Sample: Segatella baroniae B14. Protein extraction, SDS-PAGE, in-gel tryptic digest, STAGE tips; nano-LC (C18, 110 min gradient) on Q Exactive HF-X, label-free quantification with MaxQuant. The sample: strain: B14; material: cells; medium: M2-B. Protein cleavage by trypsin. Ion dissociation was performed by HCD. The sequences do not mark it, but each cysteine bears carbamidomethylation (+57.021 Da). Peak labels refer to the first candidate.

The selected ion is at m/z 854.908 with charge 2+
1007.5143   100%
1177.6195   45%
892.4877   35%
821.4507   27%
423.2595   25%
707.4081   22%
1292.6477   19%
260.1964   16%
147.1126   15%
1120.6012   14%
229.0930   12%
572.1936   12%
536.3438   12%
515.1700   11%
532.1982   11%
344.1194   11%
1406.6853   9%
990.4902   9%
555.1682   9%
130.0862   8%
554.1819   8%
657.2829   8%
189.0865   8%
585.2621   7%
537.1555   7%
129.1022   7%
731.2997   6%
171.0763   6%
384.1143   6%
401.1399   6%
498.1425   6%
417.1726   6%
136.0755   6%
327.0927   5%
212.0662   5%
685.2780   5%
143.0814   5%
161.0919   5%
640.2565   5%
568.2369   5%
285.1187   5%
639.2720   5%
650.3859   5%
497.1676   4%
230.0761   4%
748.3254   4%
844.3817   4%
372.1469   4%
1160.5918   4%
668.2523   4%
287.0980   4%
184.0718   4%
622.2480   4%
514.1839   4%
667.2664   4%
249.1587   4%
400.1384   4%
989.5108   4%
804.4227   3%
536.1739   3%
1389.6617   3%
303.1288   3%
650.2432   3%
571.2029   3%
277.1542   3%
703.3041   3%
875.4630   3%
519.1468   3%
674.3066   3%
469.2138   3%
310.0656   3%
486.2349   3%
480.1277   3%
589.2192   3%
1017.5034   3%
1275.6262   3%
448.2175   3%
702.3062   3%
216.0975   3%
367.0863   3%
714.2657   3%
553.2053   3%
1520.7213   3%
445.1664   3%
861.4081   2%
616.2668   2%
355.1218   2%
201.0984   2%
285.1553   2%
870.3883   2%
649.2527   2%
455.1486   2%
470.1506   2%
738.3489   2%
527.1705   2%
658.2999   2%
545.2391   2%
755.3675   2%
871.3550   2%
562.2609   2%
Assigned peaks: 147.11 (y1 +K), 260.20 (y2 +I), 423.26 (y3 +Y), 536.34 (y4 +L), 650.39 (y5 +N), 707.41 (y6 +G), 821.45 (y7 +N), 892.49 (y8 +A), 1007.51 (y9 +D), 1120.60 (y10 +I), 1177.62 (y11 +G), 1292.65 (y12 +D), 1406.69 (y13 +N), 1520.72 (y14 +N), 189.09 (b2 +ST), 303.13 (b3 +N), 417.17 (b4 +N), 532.20 (b5 +D), 589.22 (b6 +G), 702.31 (b7 +I), 129.10 (y1-H2O), 130.09 (y1-NH3), 804.42 (y7-NH3), 875.46 (y8-NH3), 989.51 (y9-H2O), 990.49 (y9-NH3), 1160.59 (y11-NH3), 1275.63 (y12-NH3), 1389.66 (y13-NH3), 171.08 (b2-H2O), 285.12 (b3-H2O), 514.18 (b5-H2O), 515.17 (b5-NH3), 572.19 (b6-NH3), 685.28 (b7-NH3), 161.09 (a2), 674.31 (a7), 201.10 (internal NN-CO), 216.10 (internal TN), 229.09 (internal NN), 230.08 (internal ND), 249.16 (internal LY-CO), 277.15 (internal LY), 285.16 (internal GNL), 287.10 (internal NDG), 344.12 (internal NND), 401.14 (internal NNDG), 445.17 (internal TNND), 448.22 (internal GNLY), 136.08 (imm Y)
Best hit: STNNDGIDANGNLYIK 0.99
Theoretical neutral mass: 1707.8064 Da | Backbone bonds with an ion: 14 of 15 | Protein match: Carbohydrate-binding domain-containing protein (PBR_1705, D8DV89) | Precursor neutral mass: 1707.801 Da | Stretches of unproven order: S1-T2